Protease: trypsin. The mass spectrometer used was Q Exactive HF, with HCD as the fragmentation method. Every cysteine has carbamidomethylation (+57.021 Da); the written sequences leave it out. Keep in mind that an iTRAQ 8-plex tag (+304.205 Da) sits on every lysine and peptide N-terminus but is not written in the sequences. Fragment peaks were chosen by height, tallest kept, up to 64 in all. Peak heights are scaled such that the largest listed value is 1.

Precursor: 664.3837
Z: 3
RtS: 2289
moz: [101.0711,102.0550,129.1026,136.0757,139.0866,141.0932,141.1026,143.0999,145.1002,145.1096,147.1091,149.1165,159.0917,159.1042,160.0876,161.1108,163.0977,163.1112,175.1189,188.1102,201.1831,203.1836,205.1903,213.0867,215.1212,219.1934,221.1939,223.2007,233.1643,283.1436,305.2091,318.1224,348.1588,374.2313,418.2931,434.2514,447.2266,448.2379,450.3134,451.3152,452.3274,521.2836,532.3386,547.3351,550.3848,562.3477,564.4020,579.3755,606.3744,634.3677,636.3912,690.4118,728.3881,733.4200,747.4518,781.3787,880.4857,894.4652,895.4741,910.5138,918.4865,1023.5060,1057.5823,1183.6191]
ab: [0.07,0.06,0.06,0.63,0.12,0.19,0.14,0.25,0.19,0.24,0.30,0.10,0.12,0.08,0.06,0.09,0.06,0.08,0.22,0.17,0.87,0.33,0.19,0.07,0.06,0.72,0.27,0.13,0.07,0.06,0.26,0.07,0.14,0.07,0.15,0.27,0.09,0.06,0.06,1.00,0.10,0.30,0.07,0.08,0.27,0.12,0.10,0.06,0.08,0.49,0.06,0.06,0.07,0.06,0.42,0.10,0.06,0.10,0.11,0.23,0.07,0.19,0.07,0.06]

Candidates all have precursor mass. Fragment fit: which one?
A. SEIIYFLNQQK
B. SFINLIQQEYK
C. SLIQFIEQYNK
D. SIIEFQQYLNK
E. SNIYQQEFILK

A = SEIIYFLNQQK.

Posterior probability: 99%
What each peak is:
mz,ion
101.07,Imm-Q
102.06,Imm-E
136.08,Imm-Y
305.21,tag ion
451.32,y1
521.28,b2
562.35,y2-NH3
579.38,y2
606.37,a3
634.37,b3
690.41,y3-NH3
747.45,b4
910.51,b5
1057.58,b6